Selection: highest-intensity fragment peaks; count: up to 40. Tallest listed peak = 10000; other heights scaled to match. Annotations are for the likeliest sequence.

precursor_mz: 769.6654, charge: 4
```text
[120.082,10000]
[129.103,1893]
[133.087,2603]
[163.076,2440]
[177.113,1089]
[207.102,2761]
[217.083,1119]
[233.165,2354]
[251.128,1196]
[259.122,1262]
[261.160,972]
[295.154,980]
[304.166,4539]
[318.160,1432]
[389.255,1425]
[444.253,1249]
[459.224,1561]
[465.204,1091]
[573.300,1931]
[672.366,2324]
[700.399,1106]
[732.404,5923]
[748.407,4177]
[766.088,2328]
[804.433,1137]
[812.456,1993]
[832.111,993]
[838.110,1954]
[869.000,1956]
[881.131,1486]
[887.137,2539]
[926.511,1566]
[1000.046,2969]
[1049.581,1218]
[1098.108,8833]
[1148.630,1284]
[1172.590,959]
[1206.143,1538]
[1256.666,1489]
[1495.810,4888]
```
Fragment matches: 444.253 y(4); 573.300 y(5) +E; 672.366 y(6) +V; 1172.590 y(10); 1495.810 y(13) +PII; 748.407 y(13) 2+; 812.456 y(14) 2+ +K; 869.000 y(15) 2+ +L; 926.511 y(16) 2+ +D; 1000.046 y(17) 2+ +F; 1049.581 y(18) 2+ +V; 1098.108 y(19) 2+ +P; 732.404 y(19) 3+; 1148.630 y(20) 2+ +T; 766.088 y(20) 3+; 1206.143 y(21) 2+ +D; 804.433 y(21) 3+; 1256.666 y(22) 2+ +T; 838.110 y(22) 3+; 887.137 y(23) 3+ +F; 304.166 b(3) +VGF; 129.103 a(2); 217.083 TD internal; 233.165 FI-CO internal; 261.160 FI internal; 459.224 PVFD internal; 700.399 PVFDLK internal; 120.082 immonium F
Suggested sequence: VGFIFTDTPVFDLKPIIEENKVETPAR (confident, 99%)
Mods: none
Elemental formula: C143H223N33O42
Mass error: -0.1 ppm
Matched intensity: 80%
Bonds covered: 16 of 26
Protein: 60S acidic ribosomal protein P0 (GSPATT00015928001, A0DDF2)
Residues: 104-130

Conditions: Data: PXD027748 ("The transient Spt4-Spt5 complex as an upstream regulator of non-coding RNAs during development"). Sample organism: Paramecium tetraurelia. Recorded for this sample: material: whole-cell extract; time: beginning of sexual cycle (meiosis); medium: WGP medium, then starved; extract: anti-FLAG immunoprecipitate. Digest: trypsin. Spectra from Q Exactive.